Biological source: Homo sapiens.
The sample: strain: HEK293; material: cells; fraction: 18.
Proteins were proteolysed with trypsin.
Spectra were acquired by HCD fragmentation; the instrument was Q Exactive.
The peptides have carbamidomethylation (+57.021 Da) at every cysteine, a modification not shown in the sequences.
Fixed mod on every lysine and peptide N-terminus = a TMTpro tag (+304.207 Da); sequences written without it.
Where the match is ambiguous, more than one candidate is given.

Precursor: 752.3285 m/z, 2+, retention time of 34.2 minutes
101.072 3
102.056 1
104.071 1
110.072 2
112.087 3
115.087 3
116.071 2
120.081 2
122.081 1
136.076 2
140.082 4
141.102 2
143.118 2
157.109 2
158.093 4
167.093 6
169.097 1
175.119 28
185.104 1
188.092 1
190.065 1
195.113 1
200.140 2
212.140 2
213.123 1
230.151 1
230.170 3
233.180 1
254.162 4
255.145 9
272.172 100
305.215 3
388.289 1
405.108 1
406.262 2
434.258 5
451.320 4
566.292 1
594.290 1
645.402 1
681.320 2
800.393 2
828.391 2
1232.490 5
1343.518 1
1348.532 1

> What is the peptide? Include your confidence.
ECSFCEDPR (almost certain)

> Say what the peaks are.
102.056 immonium E; 112.087 immonium R-NH3; 120.081 immonium F; 157.109 y1-H2O; 158.093 y1-NH3; 175.119 y1; 254.162 y2-H2O; 255.145 y2-NH3; 272.172 y2; 305.215 intact tag; 405.108 internal CED; 406.262 a1; 434.258 b1; 566.292 a2; 594.290 b2; 681.320 b3; 800.393 a4; 828.391 b4; 1232.490 b7